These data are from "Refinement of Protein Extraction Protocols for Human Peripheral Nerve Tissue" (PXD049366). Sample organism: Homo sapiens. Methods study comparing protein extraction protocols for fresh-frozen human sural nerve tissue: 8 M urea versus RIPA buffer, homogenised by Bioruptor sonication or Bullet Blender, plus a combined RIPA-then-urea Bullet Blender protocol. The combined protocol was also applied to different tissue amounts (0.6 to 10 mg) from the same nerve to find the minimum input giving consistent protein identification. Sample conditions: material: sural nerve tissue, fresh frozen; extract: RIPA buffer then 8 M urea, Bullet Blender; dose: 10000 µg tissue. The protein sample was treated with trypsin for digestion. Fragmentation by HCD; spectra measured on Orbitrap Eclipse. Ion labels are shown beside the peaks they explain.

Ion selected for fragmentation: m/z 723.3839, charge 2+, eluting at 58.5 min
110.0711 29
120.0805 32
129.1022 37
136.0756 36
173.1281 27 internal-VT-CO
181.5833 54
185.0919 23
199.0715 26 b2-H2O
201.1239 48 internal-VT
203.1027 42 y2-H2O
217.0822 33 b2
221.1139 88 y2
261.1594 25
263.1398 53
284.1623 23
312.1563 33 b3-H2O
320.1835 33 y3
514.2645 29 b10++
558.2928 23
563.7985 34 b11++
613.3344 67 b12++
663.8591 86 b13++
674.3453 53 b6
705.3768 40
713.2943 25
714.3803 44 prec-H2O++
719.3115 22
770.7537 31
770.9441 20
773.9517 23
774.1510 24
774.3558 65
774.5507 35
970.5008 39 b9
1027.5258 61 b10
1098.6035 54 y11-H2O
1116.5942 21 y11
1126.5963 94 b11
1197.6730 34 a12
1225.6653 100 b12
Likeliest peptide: DTLTSRPAQGVVTT, near certain, 99%
Molecular formula: C60H104N18O23
Theoretical neutral mass: 1444.7522 Da
Explained intensity: 63%
Bonds covered: 8 of 13
Organism: Homo sapiens
Termini: one end was not made by the enzyme
Stretches of unproven order: D1-T2, T4-R6, P7-Q9